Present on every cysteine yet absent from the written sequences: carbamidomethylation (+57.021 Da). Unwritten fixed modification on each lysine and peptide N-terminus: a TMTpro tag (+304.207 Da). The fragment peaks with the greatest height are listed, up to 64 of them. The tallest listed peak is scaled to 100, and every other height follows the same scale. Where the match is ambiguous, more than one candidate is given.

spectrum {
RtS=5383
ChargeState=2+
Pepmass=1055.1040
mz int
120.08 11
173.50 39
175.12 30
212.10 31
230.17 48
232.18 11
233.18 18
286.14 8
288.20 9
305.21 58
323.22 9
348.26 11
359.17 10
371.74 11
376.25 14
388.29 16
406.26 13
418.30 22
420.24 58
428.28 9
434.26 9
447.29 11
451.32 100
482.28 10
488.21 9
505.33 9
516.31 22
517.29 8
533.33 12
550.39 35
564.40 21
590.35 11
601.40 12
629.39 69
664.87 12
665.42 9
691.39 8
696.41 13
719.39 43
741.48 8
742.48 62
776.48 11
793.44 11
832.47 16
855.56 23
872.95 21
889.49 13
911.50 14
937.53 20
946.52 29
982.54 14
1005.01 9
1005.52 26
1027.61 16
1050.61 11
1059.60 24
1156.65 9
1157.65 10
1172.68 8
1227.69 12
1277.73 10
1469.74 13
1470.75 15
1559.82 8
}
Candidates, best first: {"DLGEIGGIIGTNDVK": 0.99}
Molecular formula: C80[13C]14H159N19[15N]4O30
Theoretical neutral mass: 2108.1974 Da
Error: -1.9 ppm
Intensity explained: 38%
Bonds covered: 12 of 14
Protein: Kinesin heavy chain isoform 5C (Kif5c, P56536)
Order not shown by the fragments: G10-N12
Annotated peaks: 305.21 intact tag, 420.24 b(1), 451.32 y(1), 505.33 a(2), 517.29 y(7)-NH3^2, 533.33 b(2), 550.39 y(2), 590.35 b(3), 665.42 y(3), 691.39 a(4), 719.39 b(4), 832.47 b(5), 889.49 b(6), 937.53 y(6), 946.52 b(7), 1050.61 y(7), 1059.60 b(8), 1172.68 b(9), 1277.73 y(10), 1559.82 b(13)

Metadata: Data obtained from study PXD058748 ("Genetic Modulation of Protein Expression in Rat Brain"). Organism of origin: Rattus norvegicus. Experimental condition: material: whole brain. Protease for the digest: trypsin. Recorded with HCD fragmentation (instrument: Orbitrap Fusion).